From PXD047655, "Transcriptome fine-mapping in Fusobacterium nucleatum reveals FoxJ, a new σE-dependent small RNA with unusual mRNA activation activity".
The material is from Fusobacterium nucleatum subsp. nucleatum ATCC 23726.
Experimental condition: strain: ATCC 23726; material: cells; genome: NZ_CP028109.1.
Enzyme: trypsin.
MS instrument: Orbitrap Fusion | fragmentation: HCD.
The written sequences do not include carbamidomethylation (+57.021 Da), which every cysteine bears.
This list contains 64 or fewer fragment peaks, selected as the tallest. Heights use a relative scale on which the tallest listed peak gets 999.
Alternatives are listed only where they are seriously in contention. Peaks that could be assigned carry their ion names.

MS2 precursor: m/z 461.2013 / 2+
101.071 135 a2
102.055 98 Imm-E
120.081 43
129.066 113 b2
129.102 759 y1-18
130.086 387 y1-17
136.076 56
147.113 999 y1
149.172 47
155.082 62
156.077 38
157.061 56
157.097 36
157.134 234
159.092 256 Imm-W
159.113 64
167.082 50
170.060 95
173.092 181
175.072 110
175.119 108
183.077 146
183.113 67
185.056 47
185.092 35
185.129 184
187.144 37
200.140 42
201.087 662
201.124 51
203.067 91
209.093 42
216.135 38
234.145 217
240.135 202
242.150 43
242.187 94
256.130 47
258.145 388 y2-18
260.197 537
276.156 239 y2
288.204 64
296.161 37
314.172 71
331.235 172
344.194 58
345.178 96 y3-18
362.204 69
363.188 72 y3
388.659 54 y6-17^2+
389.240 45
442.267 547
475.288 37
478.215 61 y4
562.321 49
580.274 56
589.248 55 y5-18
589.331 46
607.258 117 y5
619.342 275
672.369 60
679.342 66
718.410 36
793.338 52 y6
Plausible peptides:
1. GAWEDSEK [0.99]
Modified residues: none; Elemental formula: C39H56N10O16; Calculated monoisotopic mass: 920.3876 Da; Precursor mass error: +0.5 ppm; Matched intensity: 42%; Cleavages seen: 6 of 7; Species: Fusobacterium nucleatum; Measured neutral mass: 920.388 Da; Order not shown by the fragments: G1-A2